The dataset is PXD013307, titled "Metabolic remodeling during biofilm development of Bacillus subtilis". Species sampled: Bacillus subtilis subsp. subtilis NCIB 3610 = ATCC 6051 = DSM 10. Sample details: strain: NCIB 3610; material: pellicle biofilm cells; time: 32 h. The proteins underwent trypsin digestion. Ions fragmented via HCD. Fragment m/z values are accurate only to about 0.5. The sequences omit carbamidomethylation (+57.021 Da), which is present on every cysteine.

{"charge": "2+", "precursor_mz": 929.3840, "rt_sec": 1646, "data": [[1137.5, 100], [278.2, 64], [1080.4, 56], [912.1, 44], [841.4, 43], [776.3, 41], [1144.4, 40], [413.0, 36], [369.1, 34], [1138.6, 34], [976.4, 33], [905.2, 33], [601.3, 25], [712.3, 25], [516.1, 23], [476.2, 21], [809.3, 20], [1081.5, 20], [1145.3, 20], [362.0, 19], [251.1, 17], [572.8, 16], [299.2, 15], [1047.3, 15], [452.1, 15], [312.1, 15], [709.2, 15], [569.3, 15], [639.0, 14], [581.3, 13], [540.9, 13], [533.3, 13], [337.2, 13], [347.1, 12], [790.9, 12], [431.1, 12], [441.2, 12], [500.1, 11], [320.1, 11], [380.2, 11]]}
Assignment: GGYYSEGPAAEM[Oxidation]EMGHR (low); alternatively GGYYSEGPAAEMEM[Oxidation]GHR (very low)
These differ only in where the modification sits.
Protein's organism: Bacillus subtilis; Measured neutral mass: 1856.753 Da
Ions assigned (first sequence):
* 312.1 = y2
* 369.1 = y3
* 500.1 = y4
* 776.3 = y6
* 905.2 = y7
* 976.4 = y8
* 1047.3 = y9
* 1144.4 = y10
* 572.8 = y10^2
* 601.3 = y11^2
* 709.2 = y13^2
* 790.9 = y14^2
* 278.2 = b3
* 441.2 = b4
* 639.0 = b6-H2O
* 413.0 = a4
* 1145.3 = y10 iso1